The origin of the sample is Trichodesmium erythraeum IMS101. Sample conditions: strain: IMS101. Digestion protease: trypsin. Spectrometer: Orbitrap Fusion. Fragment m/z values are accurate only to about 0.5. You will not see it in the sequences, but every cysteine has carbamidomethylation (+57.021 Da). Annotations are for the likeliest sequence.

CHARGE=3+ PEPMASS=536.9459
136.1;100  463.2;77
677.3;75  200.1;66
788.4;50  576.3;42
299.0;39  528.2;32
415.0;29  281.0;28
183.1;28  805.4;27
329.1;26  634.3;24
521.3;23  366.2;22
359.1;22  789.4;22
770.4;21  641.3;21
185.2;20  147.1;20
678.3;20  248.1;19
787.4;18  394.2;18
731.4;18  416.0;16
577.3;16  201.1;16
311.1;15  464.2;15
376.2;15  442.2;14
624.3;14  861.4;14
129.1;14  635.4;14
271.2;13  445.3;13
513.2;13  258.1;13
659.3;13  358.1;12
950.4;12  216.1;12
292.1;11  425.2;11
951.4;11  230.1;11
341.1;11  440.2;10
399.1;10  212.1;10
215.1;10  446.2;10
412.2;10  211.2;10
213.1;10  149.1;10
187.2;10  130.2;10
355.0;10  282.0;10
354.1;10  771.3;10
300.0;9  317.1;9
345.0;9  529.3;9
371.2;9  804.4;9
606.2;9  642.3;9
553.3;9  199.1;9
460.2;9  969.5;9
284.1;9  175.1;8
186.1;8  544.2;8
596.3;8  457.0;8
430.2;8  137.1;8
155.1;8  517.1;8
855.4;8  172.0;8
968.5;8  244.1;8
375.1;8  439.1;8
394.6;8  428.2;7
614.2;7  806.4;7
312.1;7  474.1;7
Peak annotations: 147.1 y1, 248.1 y2, 376.2 y3, 463.2 y4, 576.3 y5, 677.3 y6, 805.4 y7, 968.5 y8, 200.1 b2, 271.2 b3, 399.1 b4, 528.2 b5, 641.3 b6, 804.4 b7, 517.1 b9 2+, 230.1 y2-H2O, 359.1 y3-NH3, 659.3 y6-H2O, 788.4 y7-NH3, 183.1 b2-NH3, 624.3 b6-NH3, 172.0 a2, 136.1 imm(Y), 464.2 y4 iso1, 529.3 b5 iso1, 577.3 y5 iso1, 642.3 b6 iso1, 678.3 y6 iso1, 789.4 y7-NH3 iso1, 806.4 y7 iso1
Candidate: AQAQELYQTISQTK (confidence 99%)
PTMs: none; Elemental formula: C69H113N19O25; Theoretical neutral mass: 1607.8155 Da; Mass error: +0.2 ppm; Explained intensity: 47%; Cleavages seen: 12 of 13; From protein: Clostridial hydrophobic (Tery_2459, Q112A3); Organism: Trichodesmium erythraeum